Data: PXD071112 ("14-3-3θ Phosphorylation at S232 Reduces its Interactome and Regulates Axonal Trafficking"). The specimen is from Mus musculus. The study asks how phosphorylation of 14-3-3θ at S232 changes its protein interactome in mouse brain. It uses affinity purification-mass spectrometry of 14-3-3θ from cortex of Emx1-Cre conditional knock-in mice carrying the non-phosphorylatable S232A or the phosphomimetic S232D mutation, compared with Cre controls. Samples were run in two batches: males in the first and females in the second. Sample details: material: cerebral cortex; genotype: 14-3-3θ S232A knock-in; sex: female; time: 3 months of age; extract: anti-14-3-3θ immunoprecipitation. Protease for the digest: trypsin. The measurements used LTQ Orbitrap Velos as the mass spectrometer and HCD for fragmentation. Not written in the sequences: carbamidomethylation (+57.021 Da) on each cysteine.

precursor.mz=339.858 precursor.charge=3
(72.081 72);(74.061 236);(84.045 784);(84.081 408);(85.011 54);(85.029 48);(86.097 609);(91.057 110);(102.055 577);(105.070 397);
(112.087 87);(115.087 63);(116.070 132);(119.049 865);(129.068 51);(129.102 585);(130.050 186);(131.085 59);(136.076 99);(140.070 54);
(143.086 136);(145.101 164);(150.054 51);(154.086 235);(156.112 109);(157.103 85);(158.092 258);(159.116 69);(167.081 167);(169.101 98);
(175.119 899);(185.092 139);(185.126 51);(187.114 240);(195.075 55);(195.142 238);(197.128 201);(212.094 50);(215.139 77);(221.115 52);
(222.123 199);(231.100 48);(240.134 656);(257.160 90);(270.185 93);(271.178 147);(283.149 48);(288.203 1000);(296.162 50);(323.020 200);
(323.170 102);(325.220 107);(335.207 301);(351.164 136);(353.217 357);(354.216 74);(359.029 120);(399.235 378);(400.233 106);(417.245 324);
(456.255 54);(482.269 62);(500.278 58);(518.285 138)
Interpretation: EKIETELR
Match confidence: 75%
Observed mass: 1016.552 Da
Peak labels: 175.119 y1 | 288.203 y2 | 417.245 y3 | 518.285 y4 | 500.278 b4 | 158.092 y1-17 | 271.178 y2-17 | 399.235 y3-18 | 240.134 b2-18 | 353.217 b3-18 | 102.055 a1 | 74.061 Imm-T | 84.045 Imm-E-18 | 84.081 Imm-K-17 | 86.097 Imm-L/I | 112.087 Imm-R-17